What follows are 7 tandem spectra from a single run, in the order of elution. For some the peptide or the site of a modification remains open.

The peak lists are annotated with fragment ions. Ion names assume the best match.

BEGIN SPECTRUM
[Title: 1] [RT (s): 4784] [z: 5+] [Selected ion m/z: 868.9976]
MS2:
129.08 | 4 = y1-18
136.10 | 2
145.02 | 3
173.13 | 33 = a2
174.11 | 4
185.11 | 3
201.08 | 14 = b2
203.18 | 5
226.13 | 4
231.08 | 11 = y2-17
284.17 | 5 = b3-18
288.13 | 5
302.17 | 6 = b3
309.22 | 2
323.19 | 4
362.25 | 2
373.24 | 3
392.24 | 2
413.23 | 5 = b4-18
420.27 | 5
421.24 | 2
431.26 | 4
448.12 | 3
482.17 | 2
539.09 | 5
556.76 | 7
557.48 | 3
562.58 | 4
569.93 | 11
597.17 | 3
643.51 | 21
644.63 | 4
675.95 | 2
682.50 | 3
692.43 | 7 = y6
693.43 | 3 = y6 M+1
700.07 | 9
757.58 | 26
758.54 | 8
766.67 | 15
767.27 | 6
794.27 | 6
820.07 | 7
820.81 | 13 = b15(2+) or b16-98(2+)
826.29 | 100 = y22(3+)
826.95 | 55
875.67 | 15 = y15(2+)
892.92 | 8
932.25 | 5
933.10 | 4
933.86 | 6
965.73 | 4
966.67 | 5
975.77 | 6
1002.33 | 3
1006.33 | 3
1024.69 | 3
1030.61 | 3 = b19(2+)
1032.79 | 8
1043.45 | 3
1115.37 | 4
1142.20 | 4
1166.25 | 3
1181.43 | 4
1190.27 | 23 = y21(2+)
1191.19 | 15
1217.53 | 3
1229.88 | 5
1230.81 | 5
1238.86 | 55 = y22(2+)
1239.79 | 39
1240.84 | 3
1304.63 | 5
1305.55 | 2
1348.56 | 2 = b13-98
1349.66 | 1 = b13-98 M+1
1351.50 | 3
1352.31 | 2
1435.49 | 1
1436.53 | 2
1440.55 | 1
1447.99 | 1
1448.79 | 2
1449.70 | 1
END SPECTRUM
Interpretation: SLTEMSSDFGHSS[Phospho]PPPQPPSMNSLSSENRFHSLPFSLTK (tentative, 55%); SLTEMSS[Phospho]DFGHSSPPPQPPSMNSLSSENRFHSLPFSLTK (speculative, 15%); SLTEMSSDFGHS[Phospho]SPPPQPPSMNSLSSENRFHSLPFSLTK (speculative, 15%); SLTEMS[Phospho]SDFGHSSPPPQPPSMNSLSSENRFHSLPFSLTK (speculative, 10%)
Same sequence; the site is what is uncertain.

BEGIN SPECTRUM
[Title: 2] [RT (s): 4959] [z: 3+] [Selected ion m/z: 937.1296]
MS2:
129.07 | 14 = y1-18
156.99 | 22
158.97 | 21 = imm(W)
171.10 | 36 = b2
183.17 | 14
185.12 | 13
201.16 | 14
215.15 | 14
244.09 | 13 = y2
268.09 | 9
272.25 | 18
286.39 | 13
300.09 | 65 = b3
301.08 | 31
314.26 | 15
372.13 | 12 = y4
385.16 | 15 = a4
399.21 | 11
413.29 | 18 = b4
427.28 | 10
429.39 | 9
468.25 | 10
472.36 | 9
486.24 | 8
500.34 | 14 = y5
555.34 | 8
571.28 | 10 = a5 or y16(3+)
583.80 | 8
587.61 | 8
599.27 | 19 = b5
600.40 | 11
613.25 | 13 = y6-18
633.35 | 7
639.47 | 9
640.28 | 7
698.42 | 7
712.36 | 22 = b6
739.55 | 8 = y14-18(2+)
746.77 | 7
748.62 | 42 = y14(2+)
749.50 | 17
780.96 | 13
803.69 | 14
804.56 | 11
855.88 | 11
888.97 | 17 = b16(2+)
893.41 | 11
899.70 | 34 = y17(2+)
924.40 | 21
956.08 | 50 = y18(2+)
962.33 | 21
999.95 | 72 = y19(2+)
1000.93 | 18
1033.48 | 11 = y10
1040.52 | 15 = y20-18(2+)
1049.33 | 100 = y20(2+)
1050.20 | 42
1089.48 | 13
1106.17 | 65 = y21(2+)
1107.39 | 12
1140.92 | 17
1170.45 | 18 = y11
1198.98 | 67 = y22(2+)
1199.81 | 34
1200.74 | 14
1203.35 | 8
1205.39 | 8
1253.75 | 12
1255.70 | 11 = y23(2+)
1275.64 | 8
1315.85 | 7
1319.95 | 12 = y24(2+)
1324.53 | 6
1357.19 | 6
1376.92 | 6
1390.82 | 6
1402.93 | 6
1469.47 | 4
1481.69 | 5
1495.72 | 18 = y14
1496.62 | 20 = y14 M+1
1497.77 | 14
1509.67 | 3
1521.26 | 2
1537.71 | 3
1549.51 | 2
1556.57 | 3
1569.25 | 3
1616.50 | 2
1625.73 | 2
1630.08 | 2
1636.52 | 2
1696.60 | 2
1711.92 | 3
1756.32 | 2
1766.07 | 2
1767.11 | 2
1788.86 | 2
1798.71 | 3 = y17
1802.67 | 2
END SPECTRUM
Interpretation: VAEIWIVSLSSQ[Deamidated]PIDHEDSAMQAGPK (fair, 80%)

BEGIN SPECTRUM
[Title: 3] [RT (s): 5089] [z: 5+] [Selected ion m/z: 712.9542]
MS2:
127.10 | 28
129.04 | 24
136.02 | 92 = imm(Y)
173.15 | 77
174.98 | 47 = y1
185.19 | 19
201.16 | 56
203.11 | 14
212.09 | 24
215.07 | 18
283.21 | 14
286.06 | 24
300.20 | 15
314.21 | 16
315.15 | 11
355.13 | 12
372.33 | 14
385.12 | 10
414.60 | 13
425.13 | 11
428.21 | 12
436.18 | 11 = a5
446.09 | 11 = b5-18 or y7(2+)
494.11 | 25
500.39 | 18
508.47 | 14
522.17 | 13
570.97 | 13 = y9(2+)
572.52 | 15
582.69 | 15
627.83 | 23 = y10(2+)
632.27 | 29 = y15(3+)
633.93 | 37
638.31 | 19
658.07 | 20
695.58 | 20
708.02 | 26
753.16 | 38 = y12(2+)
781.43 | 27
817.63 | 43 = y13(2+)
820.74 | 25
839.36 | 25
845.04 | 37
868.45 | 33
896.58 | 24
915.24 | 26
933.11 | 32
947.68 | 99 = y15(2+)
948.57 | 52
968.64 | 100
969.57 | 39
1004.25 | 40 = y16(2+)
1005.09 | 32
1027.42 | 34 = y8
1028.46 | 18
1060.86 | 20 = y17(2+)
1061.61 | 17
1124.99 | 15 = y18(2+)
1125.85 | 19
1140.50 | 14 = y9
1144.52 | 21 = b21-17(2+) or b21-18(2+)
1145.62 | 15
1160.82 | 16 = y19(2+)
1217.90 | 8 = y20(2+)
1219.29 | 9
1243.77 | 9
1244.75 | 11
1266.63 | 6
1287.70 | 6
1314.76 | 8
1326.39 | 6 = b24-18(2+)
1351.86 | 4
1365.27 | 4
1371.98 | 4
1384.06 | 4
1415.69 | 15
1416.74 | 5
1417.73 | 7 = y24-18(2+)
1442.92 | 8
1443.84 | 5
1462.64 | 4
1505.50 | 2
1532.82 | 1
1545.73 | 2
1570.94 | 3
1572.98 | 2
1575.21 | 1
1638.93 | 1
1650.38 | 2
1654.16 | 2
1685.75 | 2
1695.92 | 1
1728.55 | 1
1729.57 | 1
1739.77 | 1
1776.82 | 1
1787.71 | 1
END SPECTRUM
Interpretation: GGGYENESAYPNAELIFLEIHNIHVMRESLR as its M+2 isotope (good, 85%); GGGYENESAYPN[Deamidated]AELIFLEIHNIHVMRESLR as its M+1 isotope (speculative, 10%)
A deamidated peptide is hard to tell from a heavier isotope of the unmodified one.

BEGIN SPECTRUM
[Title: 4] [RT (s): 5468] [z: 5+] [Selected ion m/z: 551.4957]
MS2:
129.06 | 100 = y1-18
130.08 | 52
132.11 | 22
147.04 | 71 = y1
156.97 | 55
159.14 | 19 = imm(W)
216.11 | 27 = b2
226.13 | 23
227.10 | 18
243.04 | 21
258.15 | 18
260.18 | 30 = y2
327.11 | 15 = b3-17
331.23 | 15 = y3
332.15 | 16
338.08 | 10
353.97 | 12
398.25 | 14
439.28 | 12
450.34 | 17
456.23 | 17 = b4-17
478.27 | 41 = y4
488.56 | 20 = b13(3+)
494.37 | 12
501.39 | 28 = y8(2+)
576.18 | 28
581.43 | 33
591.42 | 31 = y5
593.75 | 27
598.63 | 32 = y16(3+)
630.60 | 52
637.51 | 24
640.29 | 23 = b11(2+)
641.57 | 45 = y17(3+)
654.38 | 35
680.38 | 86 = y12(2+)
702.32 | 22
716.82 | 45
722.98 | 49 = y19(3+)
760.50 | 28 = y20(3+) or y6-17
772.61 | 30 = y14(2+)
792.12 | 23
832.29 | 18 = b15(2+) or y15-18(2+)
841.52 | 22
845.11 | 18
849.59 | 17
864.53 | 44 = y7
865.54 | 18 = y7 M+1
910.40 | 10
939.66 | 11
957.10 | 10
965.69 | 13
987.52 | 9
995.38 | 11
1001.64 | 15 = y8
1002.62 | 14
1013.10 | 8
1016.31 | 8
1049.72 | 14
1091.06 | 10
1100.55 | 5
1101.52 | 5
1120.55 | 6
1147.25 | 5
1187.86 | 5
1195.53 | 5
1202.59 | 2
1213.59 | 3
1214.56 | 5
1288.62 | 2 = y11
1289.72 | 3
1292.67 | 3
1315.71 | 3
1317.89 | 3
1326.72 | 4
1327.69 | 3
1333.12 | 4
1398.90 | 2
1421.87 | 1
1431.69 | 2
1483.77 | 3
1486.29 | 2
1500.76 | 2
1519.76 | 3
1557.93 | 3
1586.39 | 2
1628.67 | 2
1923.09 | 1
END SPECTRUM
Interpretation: TNQELEDKLHALASLSHSWIFAIK as its M+2 isotope (firm, 99%)

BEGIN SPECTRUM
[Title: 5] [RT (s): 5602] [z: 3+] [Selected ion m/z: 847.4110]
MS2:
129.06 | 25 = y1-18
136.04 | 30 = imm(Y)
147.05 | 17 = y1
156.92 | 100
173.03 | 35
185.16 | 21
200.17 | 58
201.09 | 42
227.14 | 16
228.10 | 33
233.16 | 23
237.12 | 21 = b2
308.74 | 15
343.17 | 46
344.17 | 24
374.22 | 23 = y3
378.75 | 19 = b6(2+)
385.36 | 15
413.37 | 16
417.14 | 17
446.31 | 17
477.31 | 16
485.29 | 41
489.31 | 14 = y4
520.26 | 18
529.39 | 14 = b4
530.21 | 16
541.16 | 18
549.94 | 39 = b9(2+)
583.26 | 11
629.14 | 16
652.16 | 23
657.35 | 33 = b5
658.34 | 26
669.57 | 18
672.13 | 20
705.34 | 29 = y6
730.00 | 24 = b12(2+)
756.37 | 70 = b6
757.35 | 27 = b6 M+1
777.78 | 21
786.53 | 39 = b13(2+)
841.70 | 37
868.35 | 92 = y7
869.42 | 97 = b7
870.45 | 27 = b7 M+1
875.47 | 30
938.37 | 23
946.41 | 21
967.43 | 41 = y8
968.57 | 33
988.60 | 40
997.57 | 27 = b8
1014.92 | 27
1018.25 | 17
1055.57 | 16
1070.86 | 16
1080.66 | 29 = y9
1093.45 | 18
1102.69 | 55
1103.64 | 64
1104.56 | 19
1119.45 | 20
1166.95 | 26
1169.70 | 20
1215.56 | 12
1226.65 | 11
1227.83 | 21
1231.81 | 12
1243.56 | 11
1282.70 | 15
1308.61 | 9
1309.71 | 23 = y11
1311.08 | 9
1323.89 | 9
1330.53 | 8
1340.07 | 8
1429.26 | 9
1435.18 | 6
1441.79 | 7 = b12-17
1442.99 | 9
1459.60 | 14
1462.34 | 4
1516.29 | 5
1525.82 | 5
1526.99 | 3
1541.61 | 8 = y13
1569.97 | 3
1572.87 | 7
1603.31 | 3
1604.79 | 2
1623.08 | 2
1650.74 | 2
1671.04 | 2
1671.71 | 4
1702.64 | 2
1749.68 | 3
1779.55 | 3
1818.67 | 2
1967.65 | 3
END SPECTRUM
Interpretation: HVYEQVLQTMDNLVYSEDLNK as its M+2 isotope (firm, 98%)

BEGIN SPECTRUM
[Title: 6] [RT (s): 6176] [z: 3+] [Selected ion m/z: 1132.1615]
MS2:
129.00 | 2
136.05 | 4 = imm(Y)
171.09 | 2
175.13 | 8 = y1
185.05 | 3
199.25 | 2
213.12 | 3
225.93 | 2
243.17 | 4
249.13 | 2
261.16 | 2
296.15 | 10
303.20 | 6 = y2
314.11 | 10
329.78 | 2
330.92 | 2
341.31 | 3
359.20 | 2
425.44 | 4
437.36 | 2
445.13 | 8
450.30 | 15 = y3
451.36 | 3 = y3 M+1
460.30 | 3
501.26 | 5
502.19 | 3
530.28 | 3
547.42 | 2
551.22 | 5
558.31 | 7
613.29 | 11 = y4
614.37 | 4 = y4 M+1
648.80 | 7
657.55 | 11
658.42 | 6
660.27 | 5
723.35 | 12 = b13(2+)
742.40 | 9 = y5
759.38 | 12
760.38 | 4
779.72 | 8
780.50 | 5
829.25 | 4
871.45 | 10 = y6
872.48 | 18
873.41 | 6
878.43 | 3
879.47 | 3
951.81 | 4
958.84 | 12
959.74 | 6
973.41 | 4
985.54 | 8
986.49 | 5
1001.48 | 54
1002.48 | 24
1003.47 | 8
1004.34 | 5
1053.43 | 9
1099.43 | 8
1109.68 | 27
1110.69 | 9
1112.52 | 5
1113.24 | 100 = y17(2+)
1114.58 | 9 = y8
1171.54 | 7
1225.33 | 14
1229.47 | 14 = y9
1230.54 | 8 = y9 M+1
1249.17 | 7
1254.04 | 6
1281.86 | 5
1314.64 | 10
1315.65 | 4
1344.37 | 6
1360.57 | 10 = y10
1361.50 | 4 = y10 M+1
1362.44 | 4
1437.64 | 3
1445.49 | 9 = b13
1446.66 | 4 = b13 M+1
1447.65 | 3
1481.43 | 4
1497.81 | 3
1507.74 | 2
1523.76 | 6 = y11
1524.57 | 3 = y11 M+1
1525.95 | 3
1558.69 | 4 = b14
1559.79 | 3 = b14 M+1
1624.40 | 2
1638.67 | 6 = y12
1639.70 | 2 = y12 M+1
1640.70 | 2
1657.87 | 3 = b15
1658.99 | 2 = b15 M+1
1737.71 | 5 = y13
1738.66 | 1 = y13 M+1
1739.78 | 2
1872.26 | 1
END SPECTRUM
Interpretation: RGCECIVLEPS[Dehydrated]EM[Oxidation]IVVDYMDENEEYFQR (tentative, 40%); RGCECIVLEPSE[Dehydrated]M[Oxidation]IVVDYMDENEEYFQR (speculative, 35%); RGCECIVLEP[Oxidation]S[Dehydrated]EMIVVDYMDENEEYFQR (speculative, 15%)
Same sequence; the site is what is uncertain.

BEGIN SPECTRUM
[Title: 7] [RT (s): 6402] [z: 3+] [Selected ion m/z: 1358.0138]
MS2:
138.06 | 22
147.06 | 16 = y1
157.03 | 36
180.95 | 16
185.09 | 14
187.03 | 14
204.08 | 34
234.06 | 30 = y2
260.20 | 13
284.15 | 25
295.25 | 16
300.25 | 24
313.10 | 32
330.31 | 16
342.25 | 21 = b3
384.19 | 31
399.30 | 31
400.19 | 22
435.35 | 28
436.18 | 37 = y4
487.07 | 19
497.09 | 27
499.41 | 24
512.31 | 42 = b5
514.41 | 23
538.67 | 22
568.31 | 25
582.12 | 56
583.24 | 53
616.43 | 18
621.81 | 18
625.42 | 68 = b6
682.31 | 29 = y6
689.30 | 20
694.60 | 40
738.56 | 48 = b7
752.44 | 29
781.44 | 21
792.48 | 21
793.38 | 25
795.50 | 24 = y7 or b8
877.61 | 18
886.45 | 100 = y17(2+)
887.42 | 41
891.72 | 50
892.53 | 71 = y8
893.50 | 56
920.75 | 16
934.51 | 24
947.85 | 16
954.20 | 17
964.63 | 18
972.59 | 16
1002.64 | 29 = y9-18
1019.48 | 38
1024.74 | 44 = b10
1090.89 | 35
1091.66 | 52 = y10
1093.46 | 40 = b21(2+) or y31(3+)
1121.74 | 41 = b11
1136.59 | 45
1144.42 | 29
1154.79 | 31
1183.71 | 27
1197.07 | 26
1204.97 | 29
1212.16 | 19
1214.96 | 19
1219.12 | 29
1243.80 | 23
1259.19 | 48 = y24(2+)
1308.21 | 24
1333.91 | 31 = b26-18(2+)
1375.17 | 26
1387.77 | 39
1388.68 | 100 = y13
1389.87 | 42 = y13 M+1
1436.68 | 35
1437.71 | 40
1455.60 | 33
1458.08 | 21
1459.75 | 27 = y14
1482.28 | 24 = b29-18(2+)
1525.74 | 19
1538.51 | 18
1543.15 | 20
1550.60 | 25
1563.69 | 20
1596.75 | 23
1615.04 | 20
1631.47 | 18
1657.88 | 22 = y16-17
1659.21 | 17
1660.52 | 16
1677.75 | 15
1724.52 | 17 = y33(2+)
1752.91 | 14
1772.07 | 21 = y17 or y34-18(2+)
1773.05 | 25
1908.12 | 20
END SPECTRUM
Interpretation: IDLAVLLGKTPSSMENDSSNLDPSQAPSLAQPLVFSN[Deamidated]SK (good, 85%)

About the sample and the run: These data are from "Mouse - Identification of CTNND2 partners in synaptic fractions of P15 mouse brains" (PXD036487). Organism(s): Mus musculus. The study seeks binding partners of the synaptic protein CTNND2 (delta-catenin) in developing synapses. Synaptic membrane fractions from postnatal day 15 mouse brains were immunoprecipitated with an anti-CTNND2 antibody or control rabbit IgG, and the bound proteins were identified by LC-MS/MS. Sample details: strain: Swiss; material: brain synaptic membrane fraction; time: postnatal day 15. The protein sample was treated with trypsin for digestion. Tandem mass spectra were obtained on Orbitrap Fusion by means of HCD fragmentation. Expect fragment mass errors of up to 0.5 m/z.